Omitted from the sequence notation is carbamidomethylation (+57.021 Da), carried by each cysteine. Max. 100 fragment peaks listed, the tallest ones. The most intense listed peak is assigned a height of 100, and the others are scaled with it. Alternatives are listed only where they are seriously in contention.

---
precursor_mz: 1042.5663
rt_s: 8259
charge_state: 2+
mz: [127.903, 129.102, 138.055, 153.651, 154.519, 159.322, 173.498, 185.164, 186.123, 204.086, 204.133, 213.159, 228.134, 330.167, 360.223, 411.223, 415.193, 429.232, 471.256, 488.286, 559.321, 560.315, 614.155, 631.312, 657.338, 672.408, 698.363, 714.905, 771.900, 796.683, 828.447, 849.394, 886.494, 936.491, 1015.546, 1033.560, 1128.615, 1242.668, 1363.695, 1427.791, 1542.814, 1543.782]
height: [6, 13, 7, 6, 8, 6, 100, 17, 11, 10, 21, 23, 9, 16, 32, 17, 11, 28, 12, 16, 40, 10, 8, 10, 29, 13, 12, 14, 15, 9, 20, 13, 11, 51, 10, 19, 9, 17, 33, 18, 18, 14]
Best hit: VISELN[+0.9840]GKNIEDVIAQGVGK
Match confidence: 99%
Mods: deamidation on N6 | Molecular formula: C90H154N24O32 | Theoretical neutral mass: 2083.1161 Da | Precursor mass error: +0.9 ppm | Matched intensity: 66% | Observed mass: 2083.118 Da
Annotated peaks: y1-H2O (129.102); a2 (185.164); y2-H2O (186.123); y2 (204.133); b2 (213.159); internal NI (228.134); internal ISE (330.167); y4 (360.223); b4-H2O (411.223); internal N[+0.9840]GKN (415.193); b4 (429.232); y5-NH3 (471.256); y5 (488.286); y6 (559.321); b6 (657.338); y7 (672.408); b13-NH3++ (698.363); y15++ (771.900); y16++ (828.447); y9 (886.494); y18++ (936.491); y10 (1015.546); precursor-H2O++ (1033.560); y11 (1128.615); y12 (1242.668); y14 (1427.791); y15 (1542.814)

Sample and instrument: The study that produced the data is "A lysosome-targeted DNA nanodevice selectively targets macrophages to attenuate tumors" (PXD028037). The biological source of the sample is Mus musculus. Enzyme: trypsin. Fragment spectra were generated by HCD and measured on Orbitrap Fusion Lumos.